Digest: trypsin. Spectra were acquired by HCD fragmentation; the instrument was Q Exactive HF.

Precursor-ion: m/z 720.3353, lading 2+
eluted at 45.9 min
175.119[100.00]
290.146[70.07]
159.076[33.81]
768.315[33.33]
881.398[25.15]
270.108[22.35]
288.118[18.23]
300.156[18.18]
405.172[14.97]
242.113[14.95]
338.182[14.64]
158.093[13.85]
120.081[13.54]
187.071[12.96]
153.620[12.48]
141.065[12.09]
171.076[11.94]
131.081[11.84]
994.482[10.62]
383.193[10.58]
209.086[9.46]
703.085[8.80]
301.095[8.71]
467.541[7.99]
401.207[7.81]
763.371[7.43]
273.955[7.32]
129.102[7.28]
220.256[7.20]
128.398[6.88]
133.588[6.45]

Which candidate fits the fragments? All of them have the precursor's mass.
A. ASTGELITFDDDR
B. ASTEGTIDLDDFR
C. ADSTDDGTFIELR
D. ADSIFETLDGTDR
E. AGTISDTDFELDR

Final answer: A, ASTGELITFDDDR. b and y ions that find a matching peak: 7 for A, 3 for B, 2 for C, 3 for D and 2 for E.

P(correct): 0.99
Fragment assignments: 175.12 = y1; 290.15 = y2; 159.08 = b2; 768.32 = y6; 881.40 = y7; 270.11 = TGE-18 internal; 288.12 = TGE internal; 300.16 = GEL internal; 405.17 = y3; 242.11 = b3-18; 158.09 = y1-17; 120.08 = Imm-F; 187.07 = GE internal; 141.07 = b2-18; 131.08 = a2; 994.48 = y8